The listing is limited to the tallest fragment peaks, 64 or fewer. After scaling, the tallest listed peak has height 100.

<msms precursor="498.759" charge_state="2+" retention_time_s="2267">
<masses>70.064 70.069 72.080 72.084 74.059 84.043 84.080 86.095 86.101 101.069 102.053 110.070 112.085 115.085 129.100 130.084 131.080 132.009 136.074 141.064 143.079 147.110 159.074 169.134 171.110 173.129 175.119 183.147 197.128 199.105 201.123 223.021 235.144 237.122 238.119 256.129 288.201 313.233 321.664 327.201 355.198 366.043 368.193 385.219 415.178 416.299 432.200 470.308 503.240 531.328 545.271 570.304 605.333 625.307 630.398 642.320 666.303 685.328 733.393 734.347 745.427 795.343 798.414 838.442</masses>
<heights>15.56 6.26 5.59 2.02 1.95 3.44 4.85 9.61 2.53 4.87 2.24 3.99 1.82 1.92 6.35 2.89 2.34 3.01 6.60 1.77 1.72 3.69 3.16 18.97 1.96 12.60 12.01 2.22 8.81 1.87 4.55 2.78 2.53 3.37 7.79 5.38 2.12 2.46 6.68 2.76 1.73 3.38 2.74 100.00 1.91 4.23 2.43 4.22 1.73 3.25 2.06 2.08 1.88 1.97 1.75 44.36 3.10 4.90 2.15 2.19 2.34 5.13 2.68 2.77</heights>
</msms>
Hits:
  ASPVPGTPDR (0.99)
Modified residues: none | Share of listed intensity explained: 29% | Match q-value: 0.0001 | From protein: Signal-induced proliferation-associated 1-like protein 2 (Sipa1l2, Q80TE4) | Precursor neutral mass: 995.503 Da | Residues whose order the peaks leave open: A1-S2, G6-D9
Peak identities: 175.119 y1; 545.271 y5; 642.320 y6; 321.664 y6(2+); 838.442 y8; 159.074 b2; 256.129 b3; 355.198 b4; 141.064 b2-H2O; 238.119 b3-H2O; 131.080 a2; 327.201 a4; 70.064 imm P; 72.080 imm V; 74.059 imm T

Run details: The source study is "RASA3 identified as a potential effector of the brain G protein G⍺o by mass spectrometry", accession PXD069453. Origin (species): Mus musculus. Sample details: material: whole brain lysate immunoprecipitate; treatment: control IgG IP; extract: gel plug in-gel tryptic digest. Digest: trypsin. Measurements were performed with Q Exactive Plus as the instrument.